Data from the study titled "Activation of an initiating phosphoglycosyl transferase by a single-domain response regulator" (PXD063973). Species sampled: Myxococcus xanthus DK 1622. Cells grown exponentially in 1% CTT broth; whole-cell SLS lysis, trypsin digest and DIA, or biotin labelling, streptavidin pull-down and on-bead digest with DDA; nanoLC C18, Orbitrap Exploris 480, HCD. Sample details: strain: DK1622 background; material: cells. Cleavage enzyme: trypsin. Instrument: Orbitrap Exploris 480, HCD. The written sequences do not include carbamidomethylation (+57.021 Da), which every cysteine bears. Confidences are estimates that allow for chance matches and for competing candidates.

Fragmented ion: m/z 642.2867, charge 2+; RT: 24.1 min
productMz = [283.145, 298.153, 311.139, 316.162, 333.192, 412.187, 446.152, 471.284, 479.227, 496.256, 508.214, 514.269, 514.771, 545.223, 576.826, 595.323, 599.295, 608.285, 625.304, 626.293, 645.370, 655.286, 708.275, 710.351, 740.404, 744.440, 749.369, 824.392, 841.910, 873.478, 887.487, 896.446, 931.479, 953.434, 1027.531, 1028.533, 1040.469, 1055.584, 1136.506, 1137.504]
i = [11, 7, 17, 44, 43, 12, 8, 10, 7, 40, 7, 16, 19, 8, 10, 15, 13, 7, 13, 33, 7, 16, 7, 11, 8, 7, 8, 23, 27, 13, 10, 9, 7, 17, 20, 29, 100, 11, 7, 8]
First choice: GWSENDVYWK, probability 99%
Modifications: none
Chemical formula: C60H78N14O18
Calculated mass: 1282.5619 Da
Matched intensity: 45%
Source protein: prolyl oligopeptidase (pep, Q1DAS8)
Protein's organism: Myxococcus xanthus
Assigned peaks: 333.192 (y2), 496.256 (y3), 595.323 (y4), 710.351 (y5), 824.392 (y6), 953.434 (y7), 1040.469 (y8), 316.162 (y2-NH3), 479.227 (y3-NH3), 446.152 (int. SEND)